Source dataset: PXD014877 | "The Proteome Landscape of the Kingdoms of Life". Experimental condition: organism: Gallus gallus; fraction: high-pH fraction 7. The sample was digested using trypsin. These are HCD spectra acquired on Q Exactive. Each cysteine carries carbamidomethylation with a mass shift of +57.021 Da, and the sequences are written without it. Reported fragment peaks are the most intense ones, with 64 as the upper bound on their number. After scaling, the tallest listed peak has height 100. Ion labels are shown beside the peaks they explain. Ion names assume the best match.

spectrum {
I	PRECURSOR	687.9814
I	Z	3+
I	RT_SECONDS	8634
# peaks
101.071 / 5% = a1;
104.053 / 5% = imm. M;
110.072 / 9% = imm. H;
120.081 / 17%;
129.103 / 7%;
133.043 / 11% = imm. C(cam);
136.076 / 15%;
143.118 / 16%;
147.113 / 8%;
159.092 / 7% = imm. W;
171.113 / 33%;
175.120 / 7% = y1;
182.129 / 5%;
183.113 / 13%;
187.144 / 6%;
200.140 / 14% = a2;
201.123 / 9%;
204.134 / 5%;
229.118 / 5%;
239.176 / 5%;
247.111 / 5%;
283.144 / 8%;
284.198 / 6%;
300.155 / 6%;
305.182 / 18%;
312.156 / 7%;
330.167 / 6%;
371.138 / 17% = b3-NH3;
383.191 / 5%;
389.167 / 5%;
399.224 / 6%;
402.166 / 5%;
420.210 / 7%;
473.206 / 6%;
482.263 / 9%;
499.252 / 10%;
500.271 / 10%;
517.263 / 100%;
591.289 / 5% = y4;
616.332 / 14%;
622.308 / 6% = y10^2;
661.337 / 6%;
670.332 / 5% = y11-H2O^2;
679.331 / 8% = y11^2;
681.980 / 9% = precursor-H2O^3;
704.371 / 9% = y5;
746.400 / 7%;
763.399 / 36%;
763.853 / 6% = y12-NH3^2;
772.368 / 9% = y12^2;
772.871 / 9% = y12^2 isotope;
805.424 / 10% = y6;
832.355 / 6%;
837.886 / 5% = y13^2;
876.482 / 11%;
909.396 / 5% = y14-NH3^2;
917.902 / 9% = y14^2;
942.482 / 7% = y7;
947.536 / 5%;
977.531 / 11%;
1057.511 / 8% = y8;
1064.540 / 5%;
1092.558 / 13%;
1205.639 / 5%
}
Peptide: QVCMWNSVDHTLEWTR (prob. 0.99)
Monoisotopic mass: 2060.9197 Da; Explained intensity: 28%; Cleavages seen: 11 of 15; Source protein: EMAP like 4 (EML4, A0A8V0Z7Y3)